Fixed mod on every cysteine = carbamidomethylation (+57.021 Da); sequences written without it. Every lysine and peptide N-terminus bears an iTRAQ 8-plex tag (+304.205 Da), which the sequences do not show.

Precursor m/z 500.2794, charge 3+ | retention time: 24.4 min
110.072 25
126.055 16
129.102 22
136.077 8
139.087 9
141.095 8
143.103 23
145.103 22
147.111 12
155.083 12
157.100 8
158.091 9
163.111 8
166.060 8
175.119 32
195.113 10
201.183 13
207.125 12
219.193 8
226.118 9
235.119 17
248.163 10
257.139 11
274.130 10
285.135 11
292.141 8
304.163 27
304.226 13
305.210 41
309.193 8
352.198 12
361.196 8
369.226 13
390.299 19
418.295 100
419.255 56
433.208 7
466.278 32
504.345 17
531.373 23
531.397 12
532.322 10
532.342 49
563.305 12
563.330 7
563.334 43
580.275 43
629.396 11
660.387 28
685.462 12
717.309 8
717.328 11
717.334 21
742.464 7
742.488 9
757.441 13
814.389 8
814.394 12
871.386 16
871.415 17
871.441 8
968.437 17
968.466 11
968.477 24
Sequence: ILPGPHFEER 99%
Chemical formula: C62[13C]7H107N18[15N]O18 | Theoretical neutral mass: 1497.8247 Da | Precursor mass error: -5.5 ppm | Matched intensity: 32% | Cleavages seen: 9 of 9 | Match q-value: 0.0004 | Residues whose order the peaks leave open: none
Fragment ions: y1 +R 175.119 | y2 +E 304.163 | y3 +E 433.208 | y4 +F 580.275 | y5 +H 717.334 | y6 +P 814.389 | y7 +G 871.415 | y8 +P 968.466 | b1 +I 418.295 | b2 +L 531.373 | b4 +PG 685.462 | y1-NH3 158.091 | a1 390.299 | internal-GPH 292.141 | H immonium 110.072

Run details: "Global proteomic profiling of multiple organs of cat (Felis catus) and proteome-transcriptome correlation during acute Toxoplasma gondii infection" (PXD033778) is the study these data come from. The origin of the sample is Felis catus. Conditions of this sample: time: 7 days post-infection. Enzymatic digestion was performed using trypsin. These spectra were measured on TripleTOF 5600.